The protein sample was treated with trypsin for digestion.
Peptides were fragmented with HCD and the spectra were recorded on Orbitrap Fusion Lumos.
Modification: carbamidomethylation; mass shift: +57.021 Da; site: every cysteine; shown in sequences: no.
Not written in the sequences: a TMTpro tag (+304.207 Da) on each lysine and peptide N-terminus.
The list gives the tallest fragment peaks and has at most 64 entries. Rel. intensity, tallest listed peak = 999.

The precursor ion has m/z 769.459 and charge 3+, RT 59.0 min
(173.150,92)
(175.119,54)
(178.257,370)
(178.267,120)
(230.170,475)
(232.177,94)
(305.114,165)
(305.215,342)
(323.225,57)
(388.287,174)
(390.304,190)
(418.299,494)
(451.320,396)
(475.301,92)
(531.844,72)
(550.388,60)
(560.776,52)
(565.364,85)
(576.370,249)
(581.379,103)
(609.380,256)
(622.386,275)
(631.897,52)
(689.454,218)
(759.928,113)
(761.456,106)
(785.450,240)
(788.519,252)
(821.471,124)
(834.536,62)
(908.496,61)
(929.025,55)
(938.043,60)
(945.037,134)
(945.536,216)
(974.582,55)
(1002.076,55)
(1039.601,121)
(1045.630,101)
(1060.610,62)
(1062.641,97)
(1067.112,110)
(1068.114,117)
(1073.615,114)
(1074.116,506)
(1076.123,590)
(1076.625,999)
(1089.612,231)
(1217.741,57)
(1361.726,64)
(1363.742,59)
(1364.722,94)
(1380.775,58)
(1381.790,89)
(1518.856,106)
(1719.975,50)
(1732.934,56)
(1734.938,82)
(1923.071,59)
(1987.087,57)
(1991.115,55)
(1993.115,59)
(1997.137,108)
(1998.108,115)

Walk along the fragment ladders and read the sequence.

For precursor m/z 769.459 and charge 3+: neutral mass 2305.355 Da.

For the y series, read from the C-terminus and start from water plus a proton (19.018):
y1 451.320: +432.302 = K(+304.21)
y2 565.364: +114.044 = N
y3 622.386: +57.022 = G
y4 785.450: +163.064 = Y
y5 1217.741: +432.291 = K(+304.21)
Remaining mass between the last y ion and MH+: 1088.62 = an unread stretch

From the N-terminus, the b series, with one proton (1.007) as its origin:
b1 418.299: +417.292 = L/I with the terminal +304.21
b3 576.370: +158.071 = perhaps A + S, or G + T (order unknown)
b4 689.454: +113.084 = L/I
b5 788.519: +99.065 = V
b(n) 974.582: +186.063 = perhaps W, or A + D, or E + G (order unknown)
b(n) 1089.612: +115.030 = D

Sequence with mass gaps: L<158.071>LV<186.063>DKYGNK. Leu and Ile weigh the same, so both are written L.

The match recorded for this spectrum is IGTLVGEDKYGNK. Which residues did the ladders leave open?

158.071: GT, 158.069 by calculation
186.063: GE, 186.064 by calculation
The whole peptide comes to 2305.346 Da, against 2305.355 measured.

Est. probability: 99%
Peak identities: 305.215 (whole tag), 390.304 (a1+), 418.299 (b1+), 451.320 (y1+), 565.364 (y2+), 576.370 (b3+), 609.380 (y5++), 622.386 (y3+), 689.454 (b4+), 759.928 (y8++), 761.456 (b9++), 785.450 (y4+), 788.519 (b5+), 945.037 (y12++), 945.536 (y12++ 13C), 974.582 (b7+), 1089.612 (b8+), 1217.741 (y5+), 1518.856 (y8+)